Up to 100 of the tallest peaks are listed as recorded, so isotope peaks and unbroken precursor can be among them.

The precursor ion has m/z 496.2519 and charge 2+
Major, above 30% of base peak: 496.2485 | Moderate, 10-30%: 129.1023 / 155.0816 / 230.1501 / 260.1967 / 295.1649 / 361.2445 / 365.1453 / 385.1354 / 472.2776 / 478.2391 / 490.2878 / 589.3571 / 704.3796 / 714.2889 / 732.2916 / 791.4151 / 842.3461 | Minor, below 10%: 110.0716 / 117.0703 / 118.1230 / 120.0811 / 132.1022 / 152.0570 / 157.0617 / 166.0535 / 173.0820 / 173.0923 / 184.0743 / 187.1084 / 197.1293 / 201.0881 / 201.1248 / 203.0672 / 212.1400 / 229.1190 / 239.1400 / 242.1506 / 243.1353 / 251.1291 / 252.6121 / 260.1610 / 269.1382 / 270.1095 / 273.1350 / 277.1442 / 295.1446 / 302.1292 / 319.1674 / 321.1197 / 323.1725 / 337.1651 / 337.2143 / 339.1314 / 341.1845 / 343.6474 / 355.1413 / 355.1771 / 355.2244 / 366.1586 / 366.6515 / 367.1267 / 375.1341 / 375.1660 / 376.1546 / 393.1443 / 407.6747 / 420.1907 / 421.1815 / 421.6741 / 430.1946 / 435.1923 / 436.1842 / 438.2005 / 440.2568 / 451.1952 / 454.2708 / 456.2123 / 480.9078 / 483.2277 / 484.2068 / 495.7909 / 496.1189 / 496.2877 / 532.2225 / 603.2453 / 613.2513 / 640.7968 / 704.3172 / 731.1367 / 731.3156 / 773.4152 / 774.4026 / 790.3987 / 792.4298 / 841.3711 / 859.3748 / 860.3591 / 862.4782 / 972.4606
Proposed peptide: EASDVETKL 99%
Elemental formula: C41H70N10O18
Calculated mass: 990.4870 Da
Explained intensity: 44%
Measured neutral mass: 990.489 Da
Order taken from the database: E1-A2
Peak assignments:
precursor++: 496.2485
y4+: 490.2878
b7-H2O+: 714.2889
b4-H2O+: 385.1354
y7+: 791.4151
y5+: 589.3571
y4-H2O+: 472.2776
y3+: 361.2445
y6+: 704.3796
y2+: 260.1967
a2+: 173.0923
y1+: 132.1022
b5-H2O+: 484.2068
b3-H2O+: 270.1095
b6-H2O+: 613.2513
b2+: 201.0881

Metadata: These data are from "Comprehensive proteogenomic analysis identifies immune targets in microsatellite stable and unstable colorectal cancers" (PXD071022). The sample derives from Homo sapiens. Conditions of this sample: material: primary tumor tissue (rectum); clinical group: rectum adenocarcinoma; extract: HLA class I peptides (W6/32 immunoprecipitation). These are peptides measured without any protease digest. Instrument | Orbitrap Ascend.